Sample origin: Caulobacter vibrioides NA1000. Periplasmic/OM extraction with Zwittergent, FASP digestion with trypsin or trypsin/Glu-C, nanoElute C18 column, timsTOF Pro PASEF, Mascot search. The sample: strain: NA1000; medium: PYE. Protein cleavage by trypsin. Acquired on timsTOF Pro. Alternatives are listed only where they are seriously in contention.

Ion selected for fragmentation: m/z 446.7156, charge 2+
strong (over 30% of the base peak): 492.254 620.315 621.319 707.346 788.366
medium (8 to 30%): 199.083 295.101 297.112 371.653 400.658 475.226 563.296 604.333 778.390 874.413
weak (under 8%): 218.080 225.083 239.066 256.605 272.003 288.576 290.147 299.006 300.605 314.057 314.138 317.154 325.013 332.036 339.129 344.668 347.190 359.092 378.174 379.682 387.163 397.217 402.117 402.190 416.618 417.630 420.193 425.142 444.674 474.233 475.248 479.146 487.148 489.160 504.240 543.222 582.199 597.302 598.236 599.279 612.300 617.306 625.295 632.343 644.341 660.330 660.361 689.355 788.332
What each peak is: y7+ 707.346; y4+ 492.254; y6+ 620.315; y4-NH3+ 475.226; y5+ 563.296; y8+ 778.390; y3-NH3+ 378.174
Suggested sequence: NASGAPGYR
Certainty: 99%
Modifications: none | Formula: C37H57N13O13 | Precursor error: -3.6 ppm | Explained intensity: 42% | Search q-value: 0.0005 | Organism: Caulobacter vibrioides | Measured neutral mass: 891.417 Da | Order not fixed by the main ion series: P6-R9